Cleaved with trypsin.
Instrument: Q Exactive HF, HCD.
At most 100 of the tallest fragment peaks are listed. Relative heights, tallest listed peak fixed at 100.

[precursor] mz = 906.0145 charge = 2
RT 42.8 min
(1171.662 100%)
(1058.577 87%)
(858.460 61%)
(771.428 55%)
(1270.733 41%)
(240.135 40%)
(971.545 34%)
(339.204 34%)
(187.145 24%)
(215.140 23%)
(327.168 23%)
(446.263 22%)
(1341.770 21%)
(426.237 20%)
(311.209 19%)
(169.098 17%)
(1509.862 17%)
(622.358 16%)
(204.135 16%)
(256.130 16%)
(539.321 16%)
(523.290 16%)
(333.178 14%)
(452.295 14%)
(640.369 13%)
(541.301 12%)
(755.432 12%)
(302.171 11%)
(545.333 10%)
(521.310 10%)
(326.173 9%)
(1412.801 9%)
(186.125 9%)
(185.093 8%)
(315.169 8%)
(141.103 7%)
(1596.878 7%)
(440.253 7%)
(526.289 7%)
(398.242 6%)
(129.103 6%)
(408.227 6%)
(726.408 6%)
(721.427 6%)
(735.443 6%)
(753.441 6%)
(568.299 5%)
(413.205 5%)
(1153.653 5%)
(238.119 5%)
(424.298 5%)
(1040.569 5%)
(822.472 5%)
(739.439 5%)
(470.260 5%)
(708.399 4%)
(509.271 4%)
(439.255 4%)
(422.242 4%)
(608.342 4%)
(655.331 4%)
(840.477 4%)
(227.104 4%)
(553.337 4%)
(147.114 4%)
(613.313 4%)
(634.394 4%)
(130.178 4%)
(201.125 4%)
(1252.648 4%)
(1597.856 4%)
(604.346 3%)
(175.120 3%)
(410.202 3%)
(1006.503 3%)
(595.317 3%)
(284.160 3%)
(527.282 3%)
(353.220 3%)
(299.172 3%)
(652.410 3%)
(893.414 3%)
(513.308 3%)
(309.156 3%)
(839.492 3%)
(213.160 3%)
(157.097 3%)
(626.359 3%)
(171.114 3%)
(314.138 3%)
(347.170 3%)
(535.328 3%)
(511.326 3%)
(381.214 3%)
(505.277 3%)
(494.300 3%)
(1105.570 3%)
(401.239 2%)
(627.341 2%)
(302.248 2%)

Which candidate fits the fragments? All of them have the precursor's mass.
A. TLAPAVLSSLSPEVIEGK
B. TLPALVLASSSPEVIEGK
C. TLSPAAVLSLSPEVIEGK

Choose C, TLSPAAVLSLSPEVIEGK.

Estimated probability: 0.99
Marked peaks:
129.103 y1-H2O
141.103 int PA-CO
147.114 y1
157.097 int SP-CO
169.098 int PA
171.114 int AV
185.093 int SP
186.125 y2-H2O
187.145 a2
201.125 int LS
204.135 y2
213.160 int VL
215.140 b2
227.104 int PE
238.119 int SPA-H2O
240.135 int PAA
256.130 int SPA
284.160 b3-H2O
302.171 b3
314.138 int SPE
315.169 y3-H2O
326.173 int PEV
327.168 int SPAA
333.178 y3
339.204 int PAAV
381.214 b4-H2O
401.239 int LSLS
413.205 int SPEV
439.255 int PEVI
446.263 y4
470.260 b5
513.308 a6
523.290 b6-H2O
539.321 int PAAVLS
541.301 b6
545.333 y5
568.299 int PEVIE
622.358 b7-H2O
640.369 b7
735.443 b8-H2O
755.432 y15++
771.428 y7
822.472 b9-H2O
840.477 b9
858.460 y8
971.545 y9
1040.569 y10-H2O
1058.577 y10
1153.653 y11-H2O
1171.662 y11
1270.733 y12
1341.770 y13
1412.801 y14
1509.862 y15
1596.878 y16